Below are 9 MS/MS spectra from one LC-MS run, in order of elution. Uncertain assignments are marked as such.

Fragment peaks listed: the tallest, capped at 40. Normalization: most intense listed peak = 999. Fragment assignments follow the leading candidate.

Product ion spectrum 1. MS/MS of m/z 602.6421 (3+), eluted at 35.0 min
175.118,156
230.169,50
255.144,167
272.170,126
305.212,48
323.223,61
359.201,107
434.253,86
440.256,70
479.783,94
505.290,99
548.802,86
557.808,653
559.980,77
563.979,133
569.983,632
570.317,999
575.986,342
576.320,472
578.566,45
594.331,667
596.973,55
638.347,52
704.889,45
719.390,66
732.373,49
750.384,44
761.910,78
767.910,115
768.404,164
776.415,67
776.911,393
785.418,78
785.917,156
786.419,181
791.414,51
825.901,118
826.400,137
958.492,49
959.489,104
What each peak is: no assignments
Likeliest peptide: unidentified

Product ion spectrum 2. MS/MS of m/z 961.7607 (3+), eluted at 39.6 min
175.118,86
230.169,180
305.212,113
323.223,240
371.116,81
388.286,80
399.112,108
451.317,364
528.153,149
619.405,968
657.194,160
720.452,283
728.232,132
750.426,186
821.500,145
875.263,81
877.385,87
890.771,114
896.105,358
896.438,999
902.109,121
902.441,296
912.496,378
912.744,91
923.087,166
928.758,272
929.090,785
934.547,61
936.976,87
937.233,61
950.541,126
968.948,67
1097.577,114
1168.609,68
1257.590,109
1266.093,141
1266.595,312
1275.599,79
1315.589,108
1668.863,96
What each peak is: no assignments
Likeliest peptide: no peptide assigned

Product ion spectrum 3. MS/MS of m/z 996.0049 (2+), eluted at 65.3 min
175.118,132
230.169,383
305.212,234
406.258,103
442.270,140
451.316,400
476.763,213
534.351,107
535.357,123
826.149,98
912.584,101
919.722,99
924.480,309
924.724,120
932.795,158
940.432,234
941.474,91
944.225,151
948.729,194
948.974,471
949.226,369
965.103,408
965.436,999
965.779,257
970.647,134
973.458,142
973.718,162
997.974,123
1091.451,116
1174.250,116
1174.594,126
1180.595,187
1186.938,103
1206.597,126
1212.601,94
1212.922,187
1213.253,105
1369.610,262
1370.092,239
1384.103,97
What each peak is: no assignments
Likeliest peptide: not identified

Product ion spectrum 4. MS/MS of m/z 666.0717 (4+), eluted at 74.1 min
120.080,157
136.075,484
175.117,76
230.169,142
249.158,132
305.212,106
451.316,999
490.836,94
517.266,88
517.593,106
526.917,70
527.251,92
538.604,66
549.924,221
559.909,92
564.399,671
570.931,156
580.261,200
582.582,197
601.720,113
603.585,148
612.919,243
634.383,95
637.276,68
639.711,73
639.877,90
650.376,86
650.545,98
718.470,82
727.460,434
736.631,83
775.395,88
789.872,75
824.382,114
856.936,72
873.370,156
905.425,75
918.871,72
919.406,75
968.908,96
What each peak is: no assignments
Likeliest peptide: unidentified

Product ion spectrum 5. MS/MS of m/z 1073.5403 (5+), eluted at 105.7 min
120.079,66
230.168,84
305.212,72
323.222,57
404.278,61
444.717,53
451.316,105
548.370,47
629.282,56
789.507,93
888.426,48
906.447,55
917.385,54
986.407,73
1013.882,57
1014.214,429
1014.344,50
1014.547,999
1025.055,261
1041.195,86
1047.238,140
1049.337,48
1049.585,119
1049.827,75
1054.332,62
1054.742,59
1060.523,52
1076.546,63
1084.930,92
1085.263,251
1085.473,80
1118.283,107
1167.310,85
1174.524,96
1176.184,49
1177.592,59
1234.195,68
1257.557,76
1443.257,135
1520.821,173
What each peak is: 451.316 is y1 +K[TMTpro], 789.507 is y4 +PQL, 1176.184 is y12^2, 1520.821 is y18^2, 1014.214 is y18^3, 1047.238 is y19^3 +V, 1084.930 is y20^3 +L, 404.278 is b1 +[TMTpro]-V, 917.385 is b6, 1174.524 is b9 +SVA, 906.447 is b7-H3PO4, 986.407 is b7-H2O, 1085.473 is b8-H2O, 1076.546 is b9-H3PO4, 1177.592 is b10-H3PO4, 1257.557 is b10-H2O, 120.079 is immonium F, 305.212 is intact tag, 1014.547 is y18^3 M+1, 1085.263 is y20^3 M+1
Likeliest peptide: [TMTpro]-VSGS[Phospho]SDSVATMNSEEFVLVPQYADDNSTK[TMTpro]HEEK[TMTpro]PQLK[TMTpro] (speculative) or [TMTpro]-VS[Phospho]GSSDSVATMNSEEFVLVPQYADDNSTK[TMTpro]HEEK[TMTpro]PQLK[TMTpro] (speculative) or [TMTpro]-VSGSS[Phospho]DSVATMNSEEFVLVPQYADDNSTK[TMTpro]HEEK[TMTpro]PQLK[TMTpro] (speculative)
Too few site-determining ions to place the modification firmly.
Organism: Homo sapiens

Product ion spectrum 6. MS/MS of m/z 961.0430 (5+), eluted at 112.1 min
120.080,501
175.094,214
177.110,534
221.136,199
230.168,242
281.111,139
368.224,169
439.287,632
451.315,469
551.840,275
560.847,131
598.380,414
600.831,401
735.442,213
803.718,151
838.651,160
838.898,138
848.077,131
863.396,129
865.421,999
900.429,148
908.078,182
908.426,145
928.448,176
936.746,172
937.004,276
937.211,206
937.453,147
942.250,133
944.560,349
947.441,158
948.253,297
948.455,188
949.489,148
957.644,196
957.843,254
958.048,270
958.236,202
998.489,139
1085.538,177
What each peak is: no assignments
Likeliest peptide: no confident match

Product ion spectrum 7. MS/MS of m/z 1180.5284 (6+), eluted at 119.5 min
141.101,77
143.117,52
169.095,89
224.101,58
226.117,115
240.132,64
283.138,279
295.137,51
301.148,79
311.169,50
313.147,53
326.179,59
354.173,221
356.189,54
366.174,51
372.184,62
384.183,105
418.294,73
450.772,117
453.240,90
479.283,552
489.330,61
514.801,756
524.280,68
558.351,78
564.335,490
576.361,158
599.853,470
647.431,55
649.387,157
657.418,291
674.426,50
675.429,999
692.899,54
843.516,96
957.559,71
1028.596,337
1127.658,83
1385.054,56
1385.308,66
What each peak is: no assignments
Likeliest peptide: not identified

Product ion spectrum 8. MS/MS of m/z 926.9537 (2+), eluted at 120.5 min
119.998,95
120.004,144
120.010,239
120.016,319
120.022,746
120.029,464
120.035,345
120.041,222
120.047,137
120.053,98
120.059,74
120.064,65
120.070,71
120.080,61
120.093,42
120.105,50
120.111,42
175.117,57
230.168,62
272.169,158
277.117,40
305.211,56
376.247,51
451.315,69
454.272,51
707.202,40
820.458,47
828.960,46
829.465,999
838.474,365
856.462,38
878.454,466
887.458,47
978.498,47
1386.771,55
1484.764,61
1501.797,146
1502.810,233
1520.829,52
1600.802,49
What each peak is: no assignments
Likeliest peptide: none found

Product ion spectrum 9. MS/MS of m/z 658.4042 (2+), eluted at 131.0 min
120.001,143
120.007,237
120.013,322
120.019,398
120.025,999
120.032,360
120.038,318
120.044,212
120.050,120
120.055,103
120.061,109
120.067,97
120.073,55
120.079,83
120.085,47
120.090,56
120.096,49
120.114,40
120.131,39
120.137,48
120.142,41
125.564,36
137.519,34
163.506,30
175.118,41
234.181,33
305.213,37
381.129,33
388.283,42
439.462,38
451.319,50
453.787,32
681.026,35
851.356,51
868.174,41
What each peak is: no assignments
Likeliest peptide: unidentified

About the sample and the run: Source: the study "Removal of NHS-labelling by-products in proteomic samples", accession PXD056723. Species listed for the study: Homo sapiens and Bos taurus. The sample: strain: Expi293; material: cell line tryptic peptides; treatment: pooled quench conditions; extract: phosphopeptide enriched (Zr IMAC); pooled channels: Tris, hydroxylamine, methylamine quench. Protein cleavage by trypsin. Precursors were fragmented using HCD; instrument: Orbitrap Ascend.